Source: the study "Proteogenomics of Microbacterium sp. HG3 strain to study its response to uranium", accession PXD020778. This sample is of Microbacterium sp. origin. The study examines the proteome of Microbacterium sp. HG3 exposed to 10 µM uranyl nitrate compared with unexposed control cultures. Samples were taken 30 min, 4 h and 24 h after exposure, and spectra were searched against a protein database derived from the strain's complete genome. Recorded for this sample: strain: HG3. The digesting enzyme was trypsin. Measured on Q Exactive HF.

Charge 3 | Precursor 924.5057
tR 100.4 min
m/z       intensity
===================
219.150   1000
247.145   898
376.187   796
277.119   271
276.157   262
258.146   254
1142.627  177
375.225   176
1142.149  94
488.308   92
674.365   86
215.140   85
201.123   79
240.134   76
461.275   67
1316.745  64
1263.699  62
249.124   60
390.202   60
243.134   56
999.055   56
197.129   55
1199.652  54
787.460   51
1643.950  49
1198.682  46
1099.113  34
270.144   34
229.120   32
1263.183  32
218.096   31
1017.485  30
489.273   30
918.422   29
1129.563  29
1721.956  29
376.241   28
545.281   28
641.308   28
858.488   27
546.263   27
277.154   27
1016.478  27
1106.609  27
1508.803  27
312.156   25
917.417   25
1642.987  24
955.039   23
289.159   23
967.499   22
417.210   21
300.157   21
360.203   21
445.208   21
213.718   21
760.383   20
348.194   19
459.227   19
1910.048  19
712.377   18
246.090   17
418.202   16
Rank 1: VFEISTVSHEGLRPLTFALGELVEK (prob. 99%)
Elemental formula: C127H203N31O38 | Precursor error: +1.7 ppm | Share of listed intensity explained: 79% | Cleavages seen: 13 of 24
Interpreted peaks: 197.13 -> internal-LT-H2O, 201.12 -> internal-IS, 215.14 -> internal-LT, 219.15 -> a2+, 229.12 -> internal-VE, 243.13 -> internal-EI, 247.15 -> b2+, 249.12 -> internal-TF, 258.15 -> y2-H2O+, 276.16 -> y2+, 277.12 -> internal-FE, 300.16 -> internal-EGL, 348.19 -> a3+, 375.23 -> y3+, 376.19 -> b3+, 390.20 -> internal-FEI, 461.28 -> a4+, 488.31 -> y4+, 489.27 -> b4+, 674.37 -> y6+, 787.46 -> y7+, 858.49 -> y8+, 955.04 -> y17++, 1106.61 -> y10+, 1129.56 -> b10+, 1198.68 -> y22++, 1263.18 -> y23++, 1316.75 -> y12+